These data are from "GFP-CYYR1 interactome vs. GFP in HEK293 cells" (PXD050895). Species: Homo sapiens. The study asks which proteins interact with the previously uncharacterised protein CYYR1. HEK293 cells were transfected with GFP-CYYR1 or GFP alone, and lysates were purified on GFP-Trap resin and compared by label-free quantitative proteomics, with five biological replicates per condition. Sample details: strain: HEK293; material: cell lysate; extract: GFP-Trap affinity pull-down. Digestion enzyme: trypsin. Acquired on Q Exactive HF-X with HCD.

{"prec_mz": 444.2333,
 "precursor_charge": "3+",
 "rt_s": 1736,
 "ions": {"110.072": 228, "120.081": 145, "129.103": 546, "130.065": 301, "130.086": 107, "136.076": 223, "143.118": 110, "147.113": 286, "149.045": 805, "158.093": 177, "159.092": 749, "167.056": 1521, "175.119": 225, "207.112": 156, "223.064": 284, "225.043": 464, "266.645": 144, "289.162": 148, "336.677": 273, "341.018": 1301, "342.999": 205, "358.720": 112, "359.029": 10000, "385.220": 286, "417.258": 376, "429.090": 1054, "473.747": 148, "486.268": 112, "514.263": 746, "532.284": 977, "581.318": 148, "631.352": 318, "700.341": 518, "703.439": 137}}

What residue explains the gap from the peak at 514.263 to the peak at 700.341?
Subtraction gives 186.078, which matches the residue mass of tryptophan (W) (186.079).

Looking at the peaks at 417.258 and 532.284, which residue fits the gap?
The observed gap, 115.026, agrees with the residue mass of aspartate (D), 115.027.

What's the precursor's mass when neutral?
Take the m/z, subtract 1.00728, multiply what remains by 3, and you get 1329.678 Da.

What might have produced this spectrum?
  RLDEWVDKNR [0.99]

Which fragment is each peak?
ion	m/z
y4+	532.28
imm(W)	159.09
b4+	514.26
b5+	700.34
y3+	417.26
y5+	631.35
b3+	385.22
y1+	175.12
y1-NH3+	158.09
y2+	289.16
y4++	266.65
a4+	486.27

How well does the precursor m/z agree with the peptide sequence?
Compared with the calculated m/z (444.2336), the error amounts to -0.7 ppm.